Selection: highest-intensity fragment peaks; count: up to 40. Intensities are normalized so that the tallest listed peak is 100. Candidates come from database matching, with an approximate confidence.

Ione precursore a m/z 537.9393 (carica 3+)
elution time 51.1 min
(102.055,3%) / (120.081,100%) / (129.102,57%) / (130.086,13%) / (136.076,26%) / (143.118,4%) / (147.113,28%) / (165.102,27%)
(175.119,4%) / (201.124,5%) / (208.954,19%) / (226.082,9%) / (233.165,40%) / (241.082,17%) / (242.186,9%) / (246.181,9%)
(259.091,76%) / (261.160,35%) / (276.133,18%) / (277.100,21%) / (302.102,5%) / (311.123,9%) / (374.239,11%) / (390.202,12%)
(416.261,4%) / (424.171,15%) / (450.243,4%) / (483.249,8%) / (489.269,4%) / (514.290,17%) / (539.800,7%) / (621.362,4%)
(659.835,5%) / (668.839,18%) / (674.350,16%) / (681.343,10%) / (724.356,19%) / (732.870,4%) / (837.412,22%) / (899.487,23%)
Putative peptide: FQEELKYGQDAGVK (secure)
Elemental formula: C72H110N18O24
Calculated monoisotopic mass: 1610.7940 Da
Mass error: +1.3 ppm
Explained intensity: 64%
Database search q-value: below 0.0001
Precursor neutral mass: 1610.796 Da
Order taken from the database: G8-Q9, A11-G12
What each peak is: {"120.081": "imm F", "259.091": "internal EE", "129.102": "y1-H2O", "147.113": "y1", "136.076": "imm Y", "837.412": "y8", "724.356": "b13-H2O^2", "276.133": "b2", "668.839": "y12^2", "241.082": "internal EE-H2O", "674.350": "y7", "130.086": "y1-NH3", "374.239": "y4", "242.186": "internal LK", "246.181": "y2", "483.249": "y9^2", "539.800": "y10^2", "659.835": "y12-H2O^2", "732.870": "y13^2", "489.269": "y5", "102.055": "imm E"}

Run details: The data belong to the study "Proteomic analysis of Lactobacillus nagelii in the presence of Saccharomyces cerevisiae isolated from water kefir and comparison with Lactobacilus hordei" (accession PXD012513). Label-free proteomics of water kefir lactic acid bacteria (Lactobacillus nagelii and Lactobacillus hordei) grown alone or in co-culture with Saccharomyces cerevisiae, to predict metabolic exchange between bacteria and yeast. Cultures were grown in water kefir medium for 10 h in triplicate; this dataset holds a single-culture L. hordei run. Sample conditions: organism: Liquorilactobacillus hordei; strain: TMW 1.1822; material: whole culture cells; treatment: none (single culture); time: 10 hour; medium: water kefir medium. For digestion, trypsin was used. Acquired on Q Exactive HF with HCD.